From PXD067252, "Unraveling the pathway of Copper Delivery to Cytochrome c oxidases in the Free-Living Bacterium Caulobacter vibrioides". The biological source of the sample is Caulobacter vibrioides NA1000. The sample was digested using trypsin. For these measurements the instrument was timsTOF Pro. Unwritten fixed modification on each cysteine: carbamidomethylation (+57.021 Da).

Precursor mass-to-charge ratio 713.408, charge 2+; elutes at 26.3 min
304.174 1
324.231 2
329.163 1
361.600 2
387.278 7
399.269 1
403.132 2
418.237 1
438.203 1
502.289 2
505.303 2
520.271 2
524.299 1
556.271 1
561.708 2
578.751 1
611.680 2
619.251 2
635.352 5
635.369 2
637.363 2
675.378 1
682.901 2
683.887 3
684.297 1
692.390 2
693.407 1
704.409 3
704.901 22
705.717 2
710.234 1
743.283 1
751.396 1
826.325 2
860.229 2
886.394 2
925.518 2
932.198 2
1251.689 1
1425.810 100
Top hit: FRNPVRPGDVIR
Estimated confidence: good, 90%
Calculated mass: 1424.8001 Da
Share of listed intensity explained: 4%
Backbone bonds with an ion: 4 of 11
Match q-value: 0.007
Species: Caulobacter vibrioides
Precursor neutral mass: 1424.801 Da
Identified fragments:
304.174 1 b2
324.231 2 none
329.163 1 none
361.600 2 none
387.278 7 none
399.269 1 none
403.132 2 none
418.237 1 none
438.203 1 none
502.289 2 y4
505.303 2 none
520.271 2 b9²⁺
524.299 1 none
556.271 1 none
561.708 2 none
578.751 1 none
611.680 2 none
619.251 2 none
635.352 5 none
635.369 2 none
637.363 2 none
675.378 1 none
682.901 2 none
683.887 3 none
684.297 1 none
692.390 2 none
693.407 1 none
704.409 3 none
704.901 22 none
705.717 2 none
710.234 1 none
743.283 1 none
751.396 1 none
826.325 2 none
860.229 2 none
886.394 2 none
925.518 2 none
932.198 2 none
1251.689 1 b11
1425.810 100 none